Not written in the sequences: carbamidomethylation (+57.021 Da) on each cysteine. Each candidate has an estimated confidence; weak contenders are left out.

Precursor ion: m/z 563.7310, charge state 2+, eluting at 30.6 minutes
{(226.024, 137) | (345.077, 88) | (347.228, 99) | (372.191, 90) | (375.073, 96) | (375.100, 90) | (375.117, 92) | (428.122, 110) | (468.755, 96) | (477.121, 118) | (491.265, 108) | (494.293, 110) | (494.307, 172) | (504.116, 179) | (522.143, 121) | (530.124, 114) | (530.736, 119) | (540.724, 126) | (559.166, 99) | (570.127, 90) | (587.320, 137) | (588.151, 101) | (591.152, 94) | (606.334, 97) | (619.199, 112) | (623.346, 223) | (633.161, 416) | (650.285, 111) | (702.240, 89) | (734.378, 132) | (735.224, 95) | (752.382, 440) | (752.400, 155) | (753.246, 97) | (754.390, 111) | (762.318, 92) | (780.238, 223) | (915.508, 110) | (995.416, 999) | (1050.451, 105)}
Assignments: y(3) = 347.23, y(4) = 494.29, y(5) = 623.35, y(6) = 752.38, y(7) = 995.42, b(2) = 375.07, b(3) = 504.12, b(4) = 633.16, b(5) = 780.24, y(6)-18 = 734.38
Matches:
  MY(+79.97)EEFLSK - very high
Mods: phosphorylation on Y2; Molecular formula: C48H72N9O18PS; Theoretical neutral mass: 1125.4454 Da; Precursor mass error: +1.8 ppm; Bond coverage: 5 of 7; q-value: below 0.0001; Precursor neutral mass: 1125.447 Da

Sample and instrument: The sample originates from Homo sapiens. The sample: strain: HEK293T; material: cell lysate; extract: TiO2 phosphopeptide enrichment. The sample was digested using trypsin.